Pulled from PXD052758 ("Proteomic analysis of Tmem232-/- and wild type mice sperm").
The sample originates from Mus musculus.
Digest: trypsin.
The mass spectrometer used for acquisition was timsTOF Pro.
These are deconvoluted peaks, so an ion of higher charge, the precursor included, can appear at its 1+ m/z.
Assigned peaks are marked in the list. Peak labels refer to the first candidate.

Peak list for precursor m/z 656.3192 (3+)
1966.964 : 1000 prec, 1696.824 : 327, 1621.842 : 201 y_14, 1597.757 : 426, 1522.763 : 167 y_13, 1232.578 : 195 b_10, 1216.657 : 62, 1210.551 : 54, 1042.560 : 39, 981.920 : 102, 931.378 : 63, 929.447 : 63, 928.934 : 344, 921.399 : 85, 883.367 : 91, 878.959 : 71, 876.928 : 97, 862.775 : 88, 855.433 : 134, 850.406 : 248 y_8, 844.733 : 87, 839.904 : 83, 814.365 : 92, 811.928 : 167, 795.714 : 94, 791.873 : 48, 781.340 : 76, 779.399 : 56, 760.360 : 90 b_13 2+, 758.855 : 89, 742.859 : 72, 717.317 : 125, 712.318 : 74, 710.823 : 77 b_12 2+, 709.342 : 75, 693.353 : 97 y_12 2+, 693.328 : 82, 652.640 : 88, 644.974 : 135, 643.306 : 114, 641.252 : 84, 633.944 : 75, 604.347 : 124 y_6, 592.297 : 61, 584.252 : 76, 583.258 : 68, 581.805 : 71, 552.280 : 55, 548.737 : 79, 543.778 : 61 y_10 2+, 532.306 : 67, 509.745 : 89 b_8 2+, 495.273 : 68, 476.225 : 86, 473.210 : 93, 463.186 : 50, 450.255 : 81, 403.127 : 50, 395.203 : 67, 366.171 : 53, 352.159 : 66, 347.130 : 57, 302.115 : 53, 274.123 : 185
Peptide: SEEVHWLHVDMGVSSVR
Confidence: 0.99
Alternative assignments: none
Modified residues: none
Formula: C85H131N25O27S
Calculated monoisotopic mass: 1965.9367 Da
Precursor error: -0.5 ppm
Cleavages seen: 10 of 16
Stretches of unproven order: S1-E3, W6-L7, S14-R17